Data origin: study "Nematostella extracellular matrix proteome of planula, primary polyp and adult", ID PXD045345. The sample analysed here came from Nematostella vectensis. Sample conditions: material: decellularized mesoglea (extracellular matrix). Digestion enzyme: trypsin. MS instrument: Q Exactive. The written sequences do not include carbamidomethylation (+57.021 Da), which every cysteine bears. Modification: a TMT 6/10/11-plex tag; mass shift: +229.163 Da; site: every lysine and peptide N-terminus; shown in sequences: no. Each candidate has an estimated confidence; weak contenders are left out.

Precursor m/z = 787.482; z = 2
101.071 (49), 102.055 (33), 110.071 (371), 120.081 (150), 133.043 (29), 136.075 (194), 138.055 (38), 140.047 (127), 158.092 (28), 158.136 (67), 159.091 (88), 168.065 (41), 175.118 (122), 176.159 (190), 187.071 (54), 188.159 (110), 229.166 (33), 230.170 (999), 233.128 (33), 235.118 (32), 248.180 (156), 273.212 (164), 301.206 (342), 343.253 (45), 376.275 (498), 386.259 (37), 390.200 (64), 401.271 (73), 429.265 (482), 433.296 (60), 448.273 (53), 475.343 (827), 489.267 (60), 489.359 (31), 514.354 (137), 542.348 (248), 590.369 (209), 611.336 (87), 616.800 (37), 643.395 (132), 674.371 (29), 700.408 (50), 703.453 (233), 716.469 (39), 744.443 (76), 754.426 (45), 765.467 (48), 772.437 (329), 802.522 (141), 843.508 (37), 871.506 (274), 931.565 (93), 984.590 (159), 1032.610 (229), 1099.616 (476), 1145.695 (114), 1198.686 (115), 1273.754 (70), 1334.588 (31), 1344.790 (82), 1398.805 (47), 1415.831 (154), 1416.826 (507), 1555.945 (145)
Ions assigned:
- 376.28: y1 +K
- 475.34: y2 +V
- 590.37: y3 +D
- 703.45: y4 +L
- 802.52: y5 +V
- 931.57: y6 +E
- 1032.61: y7 +T
- 1145.70: y8 +I
- 1273.75: y9 +Q
- 301.21: b1 +A
- 429.27: b2 +Q
- 542.35: b3 +I
- 643.40: b4 +T
- 772.44: b5 +E
- 871.51: b6 +V
- 984.59: b7 +L
- 1099.62: b8 +D
- 1198.69: b9 +V
- 754.43: b5-H2O
- 273.21: a1
- 401.27: a2
- 514.35: a3
- 744.44: a5
- 843.51: a6
- 101.07: imm. Q
- 102.06: imm. E
- 230.17: whole tag
Proposed sequence: AQITEVLDVK (prob. 99%)
Mods: only the fixed ones | Intensity explained: 65% | Protein: T-complex protein 11-like protein 1 (NEMVEDRAFT_v1g241427, A7RXT1) | Neutral mass: 1572.949 Da | Order not shown by the fragments: none